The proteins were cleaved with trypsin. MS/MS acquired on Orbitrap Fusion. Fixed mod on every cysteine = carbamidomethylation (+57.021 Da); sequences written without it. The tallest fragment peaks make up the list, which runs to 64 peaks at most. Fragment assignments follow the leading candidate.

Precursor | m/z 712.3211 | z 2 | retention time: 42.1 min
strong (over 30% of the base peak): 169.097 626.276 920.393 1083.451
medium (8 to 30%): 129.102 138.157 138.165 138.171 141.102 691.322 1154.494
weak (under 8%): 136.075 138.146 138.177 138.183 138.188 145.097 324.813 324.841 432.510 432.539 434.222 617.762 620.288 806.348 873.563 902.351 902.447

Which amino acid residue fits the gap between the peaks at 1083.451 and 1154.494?
A residue mass of 71.037, that of alanine (A), matches the observed gap of 71.043.

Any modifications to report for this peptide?
No, none.

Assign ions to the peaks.
y4 (434.22) | y6 (620.29) | y7 (691.32) | y8 (806.35) | y9 (920.39) | y10 (1083.45) | y11 (1154.49) | y12²⁺ (626.28) | y1-H2O (129.10) | y12-NH3²⁺ (617.76) | a2 (145.10) | int(PA-CO) (141.10) | int(PA) (169.10) | imm(Y) (136.08)

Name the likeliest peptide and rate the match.
1. ATPAYNDAADATDK (0.99)

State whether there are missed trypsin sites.
No site was missed.

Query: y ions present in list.
y4, y6, y7, y8, y9, y10, y11 and y12.